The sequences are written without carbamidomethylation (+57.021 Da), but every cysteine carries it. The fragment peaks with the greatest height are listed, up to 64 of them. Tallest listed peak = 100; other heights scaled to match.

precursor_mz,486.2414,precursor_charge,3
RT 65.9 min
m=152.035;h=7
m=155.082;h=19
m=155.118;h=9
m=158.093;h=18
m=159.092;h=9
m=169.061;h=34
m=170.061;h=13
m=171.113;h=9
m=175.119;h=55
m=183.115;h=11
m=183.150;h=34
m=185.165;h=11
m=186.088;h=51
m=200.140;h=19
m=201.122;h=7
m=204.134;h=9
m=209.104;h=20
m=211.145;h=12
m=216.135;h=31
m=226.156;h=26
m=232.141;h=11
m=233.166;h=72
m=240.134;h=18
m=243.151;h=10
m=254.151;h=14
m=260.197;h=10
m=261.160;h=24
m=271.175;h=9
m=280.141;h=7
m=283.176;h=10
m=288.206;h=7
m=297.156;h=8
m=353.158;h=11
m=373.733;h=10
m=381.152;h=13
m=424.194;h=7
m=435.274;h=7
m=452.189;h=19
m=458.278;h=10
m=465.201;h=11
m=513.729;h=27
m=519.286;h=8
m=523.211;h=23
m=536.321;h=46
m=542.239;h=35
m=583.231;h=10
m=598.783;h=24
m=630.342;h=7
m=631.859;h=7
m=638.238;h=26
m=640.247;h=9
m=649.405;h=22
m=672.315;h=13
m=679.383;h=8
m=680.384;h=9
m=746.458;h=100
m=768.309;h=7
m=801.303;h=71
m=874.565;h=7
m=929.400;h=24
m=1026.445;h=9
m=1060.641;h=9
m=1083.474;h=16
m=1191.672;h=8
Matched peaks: y1 (175.119) | y2 (232.141) | y4 (523.211) | y5 (638.238) | y6 (801.303) | y7 (929.400) | y7^2+ (465.201) | y8 (1026.445) | y8^2+ (513.729) | y9 (1083.474) | y9^2+ (542.239) | y10^2+ (598.783) | y11^2+ (672.315) | b2 (261.160) | y1-NH3 (158.093) | b2-H2O (243.151) | a2 (233.166) | int. GPK (283.176)
Suggested sequence: IFLGPKYDCMGR (near certain, 99%)
Modifications: only the fixed ones
Formula: C65H101N17O17S2
Calculated monoisotopic mass: 1455.7003 Da
Explained intensity: 39%
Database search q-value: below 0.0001
Residues whose order the peaks leave open: C9-M10
Likely co-fragmented peptide: ANIGDAHAMGQKPITFIR, 4+, precursor 485.76. Ions: b2 (186.088) | y3 (435.274) | y4 (536.321) | y5 (649.405) | y6 (746.458)

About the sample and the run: Species sampled: Bombyx mori. Conditions of this sample: material: whole animal; time: pupa, day 3 post-pupation; stage: pupa. Proteolytic enzyme: trypsin. MS instrument: Orbitrap Exploris 480 | fragmentation: HCD.